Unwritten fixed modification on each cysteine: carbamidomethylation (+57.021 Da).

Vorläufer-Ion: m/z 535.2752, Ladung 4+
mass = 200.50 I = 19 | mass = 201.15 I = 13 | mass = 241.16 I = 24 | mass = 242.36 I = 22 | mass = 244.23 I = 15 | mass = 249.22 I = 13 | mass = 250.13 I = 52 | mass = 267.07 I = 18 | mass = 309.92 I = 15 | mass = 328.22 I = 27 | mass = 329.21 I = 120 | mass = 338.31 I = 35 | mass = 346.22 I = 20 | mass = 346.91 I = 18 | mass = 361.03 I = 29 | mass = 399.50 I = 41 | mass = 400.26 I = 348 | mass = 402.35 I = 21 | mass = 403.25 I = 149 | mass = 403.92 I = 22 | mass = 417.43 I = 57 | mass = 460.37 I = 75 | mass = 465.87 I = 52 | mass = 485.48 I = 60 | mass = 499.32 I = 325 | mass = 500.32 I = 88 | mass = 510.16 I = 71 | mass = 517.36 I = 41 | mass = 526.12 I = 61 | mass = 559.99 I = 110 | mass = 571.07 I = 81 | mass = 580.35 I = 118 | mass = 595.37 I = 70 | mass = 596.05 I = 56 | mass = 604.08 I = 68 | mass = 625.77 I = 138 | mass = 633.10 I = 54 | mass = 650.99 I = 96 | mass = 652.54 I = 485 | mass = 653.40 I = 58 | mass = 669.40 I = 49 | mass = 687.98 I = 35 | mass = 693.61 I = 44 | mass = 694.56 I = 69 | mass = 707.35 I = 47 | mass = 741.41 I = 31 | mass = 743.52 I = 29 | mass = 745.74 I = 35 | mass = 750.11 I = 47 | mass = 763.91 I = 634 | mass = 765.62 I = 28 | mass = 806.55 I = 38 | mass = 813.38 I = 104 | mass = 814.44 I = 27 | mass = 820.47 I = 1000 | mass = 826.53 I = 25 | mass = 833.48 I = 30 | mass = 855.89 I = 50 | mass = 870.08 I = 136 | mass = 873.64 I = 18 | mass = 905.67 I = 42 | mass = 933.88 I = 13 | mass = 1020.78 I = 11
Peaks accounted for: y3 = 329.21, y4 = 400.26, y5 = 499.32, y5 isotope = 500.32, b14+++ = 580.35, y6-NH3 = 595.37, b12++ = 763.91, b13++ = 820.47, b14++ = 870.08, b15++ = 905.67
Best candidate: FFNHEPFQDK(+8)DIIVASGR(+10)
Certainty: high
PTMs: a heavy SILAC label on K10 and a heavy SILAC label on R18 | Formula: C85[13C]12H142N20[15N]6O28 | Calculated monoisotopic mass: 2137.0712 Da | Error: +0.3 ppm | Share of listed intensity explained: 50% | Cleavages seen: 4 of 17 | Stretches of unproven order: F1-I12, S16-R18

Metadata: In terms of species, the sample is from Staphylococcus aureus subsp. aureus str. Newman. The sample: strain: Newman; material: cells; medium: chemically defined medium without methionine; treatment: methionine addition after methionine deprivation; dose: 10 mM methionine. Cleaved with trypsin. The fragment scans are low resolution (about ±0.5 m/z).